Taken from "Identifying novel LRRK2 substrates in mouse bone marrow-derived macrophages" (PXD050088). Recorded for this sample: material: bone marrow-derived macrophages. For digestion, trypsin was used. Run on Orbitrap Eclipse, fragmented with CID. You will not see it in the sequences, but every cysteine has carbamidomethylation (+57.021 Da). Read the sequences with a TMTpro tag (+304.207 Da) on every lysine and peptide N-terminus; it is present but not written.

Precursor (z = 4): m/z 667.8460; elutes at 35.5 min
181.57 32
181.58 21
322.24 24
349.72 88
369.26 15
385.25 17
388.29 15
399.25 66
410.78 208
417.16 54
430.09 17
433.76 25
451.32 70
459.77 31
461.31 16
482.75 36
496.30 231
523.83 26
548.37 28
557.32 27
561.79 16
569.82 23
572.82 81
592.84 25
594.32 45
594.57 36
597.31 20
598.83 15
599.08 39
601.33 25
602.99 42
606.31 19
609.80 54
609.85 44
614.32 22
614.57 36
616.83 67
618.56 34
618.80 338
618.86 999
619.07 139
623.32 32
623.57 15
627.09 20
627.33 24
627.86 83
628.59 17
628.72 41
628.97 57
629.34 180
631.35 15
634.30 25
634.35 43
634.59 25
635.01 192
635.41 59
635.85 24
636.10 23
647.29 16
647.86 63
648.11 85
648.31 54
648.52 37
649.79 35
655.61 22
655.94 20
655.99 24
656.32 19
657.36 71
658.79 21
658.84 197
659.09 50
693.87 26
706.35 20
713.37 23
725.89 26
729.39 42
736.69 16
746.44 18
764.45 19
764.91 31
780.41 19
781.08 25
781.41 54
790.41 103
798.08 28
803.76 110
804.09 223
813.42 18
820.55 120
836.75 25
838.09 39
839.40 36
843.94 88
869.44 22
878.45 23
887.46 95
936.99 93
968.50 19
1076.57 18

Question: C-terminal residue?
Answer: K (lysine).

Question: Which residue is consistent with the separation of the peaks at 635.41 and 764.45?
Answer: Gap of 129.04 observed, consistent with residue mass 129.04 for glutamate (E).

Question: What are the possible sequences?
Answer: RPAS[Phospho]VSSAAAEHEAREPSK
How sure: very high

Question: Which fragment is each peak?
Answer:
496.30 y6++
629.34 y8++
790.41 b13-H3PO4++
887.46 y14++
936.99 y15++
349.72 b4-H3PO4++
843.94 y13++
657.36 b11-H3PO4++
451.32 y1
399.25 b5-H3PO4++
635.41 y3
729.39 y10++
839.40 b13++
482.75 b6-H2O++
764.91 y11++
557.32 b9-H3PO4++
693.87 y9++
725.89 b12-H3PO4++
592.84 b10-H3PO4++
878.45 b5-NH3
706.35 b11++
606.31 b9++
968.50 b16-H3PO4++
764.45 y4
746.44 y4-H2O
736.69 y18+++
461.31 b1
561.79 b8-H2O++

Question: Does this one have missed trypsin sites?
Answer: 1, on the C-terminal side of R15.

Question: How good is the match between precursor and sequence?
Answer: Computed m/z 667.8479, giving -2.9 ppm error.